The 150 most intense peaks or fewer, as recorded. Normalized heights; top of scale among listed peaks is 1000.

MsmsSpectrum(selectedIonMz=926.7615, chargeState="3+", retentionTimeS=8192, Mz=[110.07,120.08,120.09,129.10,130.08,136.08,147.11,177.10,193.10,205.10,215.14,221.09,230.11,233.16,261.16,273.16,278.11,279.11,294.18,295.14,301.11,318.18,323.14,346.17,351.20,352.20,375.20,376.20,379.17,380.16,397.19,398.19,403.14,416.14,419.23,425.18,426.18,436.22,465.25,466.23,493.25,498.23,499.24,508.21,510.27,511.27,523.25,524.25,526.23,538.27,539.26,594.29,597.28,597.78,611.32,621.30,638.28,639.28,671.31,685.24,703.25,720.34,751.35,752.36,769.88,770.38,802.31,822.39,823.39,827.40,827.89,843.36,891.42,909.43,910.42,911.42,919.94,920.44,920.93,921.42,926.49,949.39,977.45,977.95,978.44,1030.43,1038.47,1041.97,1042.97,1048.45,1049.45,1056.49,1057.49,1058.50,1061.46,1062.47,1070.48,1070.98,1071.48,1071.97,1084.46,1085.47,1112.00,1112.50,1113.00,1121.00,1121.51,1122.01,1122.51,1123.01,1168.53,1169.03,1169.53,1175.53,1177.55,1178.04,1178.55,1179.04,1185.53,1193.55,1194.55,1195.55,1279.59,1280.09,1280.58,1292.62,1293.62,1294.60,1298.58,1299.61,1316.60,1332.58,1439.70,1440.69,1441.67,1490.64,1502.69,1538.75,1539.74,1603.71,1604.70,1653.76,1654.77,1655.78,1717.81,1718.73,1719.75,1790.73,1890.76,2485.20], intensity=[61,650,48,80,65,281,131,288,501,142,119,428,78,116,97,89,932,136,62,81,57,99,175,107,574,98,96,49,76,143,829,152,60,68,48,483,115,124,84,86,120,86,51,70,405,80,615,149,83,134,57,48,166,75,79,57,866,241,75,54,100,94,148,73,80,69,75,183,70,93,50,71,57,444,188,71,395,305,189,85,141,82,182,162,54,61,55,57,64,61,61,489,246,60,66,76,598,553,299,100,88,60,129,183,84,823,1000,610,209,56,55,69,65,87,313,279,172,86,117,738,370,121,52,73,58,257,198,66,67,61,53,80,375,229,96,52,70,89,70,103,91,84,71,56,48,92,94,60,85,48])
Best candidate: GYGFITGEDGQDVFVHFSAIN[+0.9840]GDGFK (0.99)
Molecular formula: C127H176N30O41 | Precursor error: +0.6 ppm | Explained intensity: 79% | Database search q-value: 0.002 | Protein: Cold-shock protein (GXM18_07700, A0ABX6J5K1) | Organism: Blautia producta | Observed mass: 2777.263 Da | Stretches of unproven order: G1-Y2, A19-I20
Ions assigned:
y21^2 13C 1121.51
b3 278.11
y6 638.28
a4 397.19
y21^2 1121.00
y11 1193.55
immonium F 120.08
y5 523.25
y21^2 13C2 1122.01
y20^2 1070.48
y3 351.20
y20^2 13C 1070.98
a2 193.10
y10 1056.49
b4 425.18
y9 909.43
b2 221.09
a5 510.27
y17^2 919.94
y13 1439.70
y11 13C 1194.55
y22^2 1177.55
y17^2 13C 920.44
y20^2 13C2 1071.48
int. GF-CO 177.10
immonium Y 136.08
y22^2 13C 1178.04
y12 1292.62
y10 13C 1057.49
y13 13C 1440.69
y21^2 13C3 1122.51
y12 13C 1293.62
y17^2 13C2 920.93
y21-H2O^2 13C 1112.50
y8 822.39
y18^2 977.45
y22^2 13C2 1178.55
y11^2 597.28
y18^2 13C 977.95
a4 13C 398.19
y5 13C 524.25
int. GF 205.10
b3 13C 279.11
b5 538.27
y1 147.11
y21-H2O^2 1112.00
y11 13C2 1195.55
int. IT 215.14
int. FI-CO 233.16
b4 13C 426.18
y20^2 13C3 1071.97
int. GFI 318.18
y3 13C 352.20
int. FI 261.16
y13^2 720.34
y15^2 827.40
y14 1538.75
y11-H2O 1175.53
y4 466.23
y21-H2O^2 13C2 1113.00
y1-H2O 129.10
a5 13C 511.27
y14^2 769.88
y11^2 13C 597.78
y24^2 13C 1280.09
y8 13C 823.39
y14^2 13C 770.38
y22-H2O^2 13C 1169.03
int. DGQD 416.14
y20-H2O^2 1061.46
y1-NH3 130.08
y22-H2O^2 13C2 1169.53
y2 294.18
immonium H 110.07
y10 13C2 1058.50
int. TGED 403.14
y24^2 13C2 1280.58
y16^2 891.42
int. DGQ 301.11
y19^2 1041.97
b6-H2O 621.30
y22-H2O^2 1168.53
y18^2 13C2 978.44
y24^2 1279.59
int. GFIT 419.23

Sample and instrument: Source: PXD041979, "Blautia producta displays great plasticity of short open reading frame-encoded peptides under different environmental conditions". Sample: Blautia producta ATCC 27340 = DSM 2950. Conditions of this sample: strain: DSM 2950; genome: CP039126; material: cells; time: exponential phase; medium: YCFA; extract: low-molecular-weight fraction, basic depletion (ACN/TEAB). The proteins were cleaved with trypsin. Which fragmentation method? HCD.